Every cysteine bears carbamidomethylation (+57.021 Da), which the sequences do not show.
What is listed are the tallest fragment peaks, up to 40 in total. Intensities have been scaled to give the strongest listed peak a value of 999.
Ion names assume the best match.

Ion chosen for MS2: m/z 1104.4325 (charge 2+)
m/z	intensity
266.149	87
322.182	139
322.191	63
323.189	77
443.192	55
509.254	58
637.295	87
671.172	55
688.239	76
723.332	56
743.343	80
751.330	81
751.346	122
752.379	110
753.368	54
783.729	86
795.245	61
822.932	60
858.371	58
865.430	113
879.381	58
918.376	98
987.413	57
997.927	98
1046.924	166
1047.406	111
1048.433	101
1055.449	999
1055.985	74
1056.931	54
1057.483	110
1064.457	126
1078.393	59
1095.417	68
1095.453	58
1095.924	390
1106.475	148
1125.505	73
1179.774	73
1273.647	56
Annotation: 322.191 y2, 637.295 y5, 751.330 y6, 918.376 y14++, 997.927 y17-H3PO4++, 1046.924 y17++, 1055.449 precursor-H3PO4++, 1095.924 precursor-NH3++
Plausible peptides:
- DGAEWSRDS(+79.97)MEINEADFR: 70%
- DGAEWS(+79.97)RDSMEINEADFR: 20%
Protein match: Brefeldin A-inhibited guanine nucleotide-exchange protein 3 (ARFGEF3, Q5TH69)
Position in protein: 463-480

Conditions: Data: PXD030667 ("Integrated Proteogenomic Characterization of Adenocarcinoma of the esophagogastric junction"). The sample was prepared from Homo sapiens. The digesting enzyme was trypsin. Recorded on autoflex.